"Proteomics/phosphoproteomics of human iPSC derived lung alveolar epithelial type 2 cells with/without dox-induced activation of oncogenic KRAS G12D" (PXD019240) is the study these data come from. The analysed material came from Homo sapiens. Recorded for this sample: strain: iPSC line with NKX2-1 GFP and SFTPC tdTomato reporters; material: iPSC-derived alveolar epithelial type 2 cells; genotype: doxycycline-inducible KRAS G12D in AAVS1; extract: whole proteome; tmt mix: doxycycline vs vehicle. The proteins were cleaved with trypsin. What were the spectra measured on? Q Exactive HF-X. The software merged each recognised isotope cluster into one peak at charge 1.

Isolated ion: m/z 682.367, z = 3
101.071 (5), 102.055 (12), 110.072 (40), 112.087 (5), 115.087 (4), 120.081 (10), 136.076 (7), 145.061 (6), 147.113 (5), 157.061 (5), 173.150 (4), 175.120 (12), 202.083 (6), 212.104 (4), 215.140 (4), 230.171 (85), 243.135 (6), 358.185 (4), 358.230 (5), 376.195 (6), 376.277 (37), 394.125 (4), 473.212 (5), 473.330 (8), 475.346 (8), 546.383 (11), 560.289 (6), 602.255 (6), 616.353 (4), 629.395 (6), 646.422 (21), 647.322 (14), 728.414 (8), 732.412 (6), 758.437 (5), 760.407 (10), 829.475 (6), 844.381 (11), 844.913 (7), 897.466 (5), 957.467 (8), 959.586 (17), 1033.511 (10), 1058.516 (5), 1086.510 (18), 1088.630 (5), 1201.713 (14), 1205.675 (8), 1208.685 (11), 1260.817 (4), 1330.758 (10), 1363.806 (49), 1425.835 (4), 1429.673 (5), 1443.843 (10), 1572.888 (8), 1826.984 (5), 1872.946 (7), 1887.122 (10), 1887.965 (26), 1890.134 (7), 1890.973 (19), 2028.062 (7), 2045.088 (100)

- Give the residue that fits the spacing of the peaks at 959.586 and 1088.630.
  The difference is 129.044, which corresponds to glutamate (E), residue mass 129.043.

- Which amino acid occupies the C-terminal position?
  The residue is lysine (K).

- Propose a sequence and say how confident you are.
  SNRDELELELAENRK[TMT6plex]
Reliability: 99%

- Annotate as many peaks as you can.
  102.055 is imm. E, 112.087 is imm. R-NH3, 202.083 is b2, 230.171 is intact tag, 358.185 is b3, 376.277 is y1, 473.212 is b4, 602.255 is b5, 629.395 is y3-NH3, 646.422 is y3, 758.437 is y4-NH3, 829.475 is y5-NH3, 844.381 is b7, 957.467 is b8, 959.586 is y6, 1058.516 is a9, 1086.510 is b9, 1088.630 is y7, 1201.713 is y8, 1330.758 is y9, 1425.835 is y10-H2O, 1443.843 is y10, 1572.888 is y11, 1826.984 is y13-NH3, 2045.088 is parent